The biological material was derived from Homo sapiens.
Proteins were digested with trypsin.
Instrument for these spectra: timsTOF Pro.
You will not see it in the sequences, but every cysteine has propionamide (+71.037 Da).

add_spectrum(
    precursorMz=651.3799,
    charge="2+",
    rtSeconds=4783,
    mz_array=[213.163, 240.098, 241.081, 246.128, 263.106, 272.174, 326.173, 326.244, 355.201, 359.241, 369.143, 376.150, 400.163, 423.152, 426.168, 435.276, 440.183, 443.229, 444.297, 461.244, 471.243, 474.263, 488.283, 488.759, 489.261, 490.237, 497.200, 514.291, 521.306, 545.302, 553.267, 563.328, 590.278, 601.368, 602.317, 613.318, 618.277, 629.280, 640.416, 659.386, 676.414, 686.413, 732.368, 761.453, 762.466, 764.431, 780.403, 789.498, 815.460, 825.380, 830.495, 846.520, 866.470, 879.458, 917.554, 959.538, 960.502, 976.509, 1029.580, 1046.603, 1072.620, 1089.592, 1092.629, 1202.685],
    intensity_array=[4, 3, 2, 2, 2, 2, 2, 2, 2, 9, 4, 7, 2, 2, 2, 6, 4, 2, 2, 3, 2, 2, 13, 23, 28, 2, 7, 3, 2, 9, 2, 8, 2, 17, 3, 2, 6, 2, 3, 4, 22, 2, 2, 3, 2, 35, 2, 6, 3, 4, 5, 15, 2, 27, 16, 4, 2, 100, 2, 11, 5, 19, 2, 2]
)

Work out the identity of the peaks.
  359.24 y(3)+ +IAR
  488.28 y(4)+ +E
  601.37 y(5)+ +L
  764.43 y(6)+ +Y
  879.46 y(7)+ +D
  976.51 y(8)+ +P
  488.76 y(8)++
  1089.59 y(9)+ +L
  545.30 y(9)++
  1202.69 y(10)+ +I
  213.16 b(2)+ +VI
  326.24 b(3)+ +L
  326.17 int(LPD)
  376.15 int(PDY)
  618.28 int(PDYLE)
  489.26 y(8)++ M+1

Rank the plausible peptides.
VILPDYLEIAR, confident